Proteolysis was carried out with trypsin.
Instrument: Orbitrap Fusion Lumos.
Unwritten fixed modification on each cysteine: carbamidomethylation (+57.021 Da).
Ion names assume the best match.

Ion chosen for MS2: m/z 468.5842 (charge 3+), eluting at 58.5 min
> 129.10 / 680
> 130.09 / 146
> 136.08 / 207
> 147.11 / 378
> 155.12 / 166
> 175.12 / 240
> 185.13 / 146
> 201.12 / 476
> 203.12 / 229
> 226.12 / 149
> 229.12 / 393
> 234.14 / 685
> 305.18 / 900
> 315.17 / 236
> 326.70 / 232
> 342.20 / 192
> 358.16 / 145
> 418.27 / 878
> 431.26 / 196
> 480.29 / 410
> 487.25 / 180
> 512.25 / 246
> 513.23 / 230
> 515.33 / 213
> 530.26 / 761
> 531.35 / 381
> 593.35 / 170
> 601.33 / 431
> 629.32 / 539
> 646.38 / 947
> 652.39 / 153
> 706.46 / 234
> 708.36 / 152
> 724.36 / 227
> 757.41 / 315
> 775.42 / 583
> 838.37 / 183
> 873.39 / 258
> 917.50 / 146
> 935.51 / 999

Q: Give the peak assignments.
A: 147.11 -> y1, 234.14 -> y2, 305.18 -> y3, 418.27 -> y4, 531.35 -> y5, 646.38 -> y6, 775.42 -> y7, 315.17 -> b3, 530.26 -> b5, 629.32 -> b6, 873.39 -> b8, 129.10 -> y1-H2O, 130.09 -> y1-NH3, 201.12 -> y4-NH3(2+), 757.41 -> y7-H2O, 512.25 -> b5-H2O, 513.23 -> b5-NH3, 601.33 -> a6, 185.13 -> LA internal, 229.12 -> VE internal, 342.20 -> DIL internal, 358.16 -> EDI internal

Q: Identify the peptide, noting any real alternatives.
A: ADKTNVEDILASK
Estimated probability: 0.99

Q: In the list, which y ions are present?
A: y1, y2, y3, y4, y5, y6 and y7.

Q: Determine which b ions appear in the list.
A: b3, b5, b6 and b8.

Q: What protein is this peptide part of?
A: DUF4795 domain-containing protein (g.27942, A0A1B6GVF0, Cuerna arida), residues 294 to 306.